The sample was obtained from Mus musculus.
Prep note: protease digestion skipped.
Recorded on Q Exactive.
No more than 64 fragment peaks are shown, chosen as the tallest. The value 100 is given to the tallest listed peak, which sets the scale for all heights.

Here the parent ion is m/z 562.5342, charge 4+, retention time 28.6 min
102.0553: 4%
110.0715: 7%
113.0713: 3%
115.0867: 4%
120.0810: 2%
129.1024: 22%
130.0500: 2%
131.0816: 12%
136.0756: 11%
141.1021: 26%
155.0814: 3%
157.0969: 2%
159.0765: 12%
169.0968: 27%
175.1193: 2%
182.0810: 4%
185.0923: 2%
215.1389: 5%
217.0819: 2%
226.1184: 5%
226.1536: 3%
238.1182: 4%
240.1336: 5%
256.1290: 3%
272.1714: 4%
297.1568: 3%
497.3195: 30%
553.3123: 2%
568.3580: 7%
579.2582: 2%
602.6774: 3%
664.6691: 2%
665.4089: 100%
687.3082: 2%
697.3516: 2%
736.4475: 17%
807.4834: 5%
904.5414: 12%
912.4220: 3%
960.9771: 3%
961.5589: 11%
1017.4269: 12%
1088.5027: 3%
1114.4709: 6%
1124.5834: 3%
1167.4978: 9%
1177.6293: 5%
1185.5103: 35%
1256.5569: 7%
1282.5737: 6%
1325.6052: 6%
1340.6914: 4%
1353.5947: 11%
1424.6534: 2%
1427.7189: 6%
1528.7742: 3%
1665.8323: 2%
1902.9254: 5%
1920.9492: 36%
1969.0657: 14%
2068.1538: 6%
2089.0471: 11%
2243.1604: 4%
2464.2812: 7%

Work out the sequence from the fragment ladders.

Taking the precursor at m/z 562.5342 with its charge of 4+, we get a neutral mass of 2246.108 Da.

Starting from water plus a proton (19.018), the y series reads from the C-terminus:
y1 175.1193: +156.1015 = R
y2 272.1714: +97.0521 = P
y4 497.3195: +225.1481 = tentatively K + P, order unknown
y5 568.3580: +71.0385 = A
y6 665.4089: +97.0509 = P
y7 736.4475: +71.0386 = A
y8 807.4834: +71.0359 = A
y9 904.5414: +97.0580 = P
y10 961.5589: +57.0175 = G
y12 1177.6293: +216.0704 = tentatively D + T, or E + S, order unknown
y13 1340.6914: +163.0621 = Y
y14 1427.7189: +87.0275 = S
y15 1528.7742: +101.0553 = T
y16 1665.8323: +137.0581 = H
y? 1920.9492: +255.1169 = an unresolved gap
y? 2089.0471: +168.0979 = tentatively A + P, order unknown
What is left from the last y ion to MH+: 158.07 = tentatively A + S, or G + T, order unknown

Stepping through the b ions from the N-terminus, beginning from a proton (1.007):
b2 159.0765: +158.0692 = tentatively A + S, or G + T, order unknown
b3 256.1290: +97.0525 = P

Given the precursor mass, the b ion at 256.1290 and the y ion at 1920.9492 break bonds that are 71.04 apart: A

Sequence with mass gaps: [158.0692]PA[255.1169]HTSY[216.0704]GPAAPA[225.1481]PR.

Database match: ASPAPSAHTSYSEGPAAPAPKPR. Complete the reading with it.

Gap 158.0692 -> AS (158.069)
Gap 255.1169 -> PSA (255.122)
Gap 216.0704 -> SE (216.075)
Gap 225.1481 -> PK (225.148)
Its calculated mass is 2246.108 Da, and the precursor gives 2246.108.

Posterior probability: 99%
Matched peaks: 102.0553: imm E, 110.0715: imm H, 131.0816: a2+, 136.0756: imm Y, 141.1021: internal PA-CO, 155.0814: internal GP, 157.0969: internal SP-CO, 159.0765: b2+, 169.0968: internal PA, 175.1193: y1+, 185.0923: internal SP, 217.0819: internal SE, 226.1184: internal GPA, 226.1536: internal PK, 238.1182: b3-H2O+, 240.1336: internal PAA, 256.1290: b3+, 272.1714: y2+, 297.1568: internal GPAA, 497.3195: y4+, 568.3580: y5+, 579.2582: b12++, 664.6691: y20+++, 665.4089: y6+, 736.4475: y7+, 807.4834: y8+, 904.5414: y9+, 960.9771: y19++, 961.5589: y10+, 1177.6293: y12+, 1340.6914: y13+, 1427.7189: y14+, 1528.7742: y15+, 1665.8323: y16+, 1902.9254: y19-H2O+, 1920.9492: y19+, 2089.0471: y21+